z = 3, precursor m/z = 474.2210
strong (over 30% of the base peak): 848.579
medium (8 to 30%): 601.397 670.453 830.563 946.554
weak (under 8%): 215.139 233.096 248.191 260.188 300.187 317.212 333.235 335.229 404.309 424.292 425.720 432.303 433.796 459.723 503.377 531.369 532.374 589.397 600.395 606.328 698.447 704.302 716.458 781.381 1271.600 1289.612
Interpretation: MEELHNQEMQK[Label:2H(4)], 0.85 / none of these, 0.15
Share of listed intensity explained: 4% | Bond coverage: 3 of 10 | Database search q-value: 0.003 | Taxon: Homo sapiens | Stretches of unproven order: E2-L4, N6-K11
Interpreted peaks: a2 at 233.096; y7++ at 459.723; y6 at 781.381; y10-H2O at 1271.600; y10 at 1289.612

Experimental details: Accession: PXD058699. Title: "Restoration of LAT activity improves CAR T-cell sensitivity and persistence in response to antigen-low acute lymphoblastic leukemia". Material from Homo sapiens was analysed. Digest: trypsin. Spectra from Q Exactive HF-X. Multiply charged fragments may be listed at their singly charged m/z, since the data were charge-deconvoluted.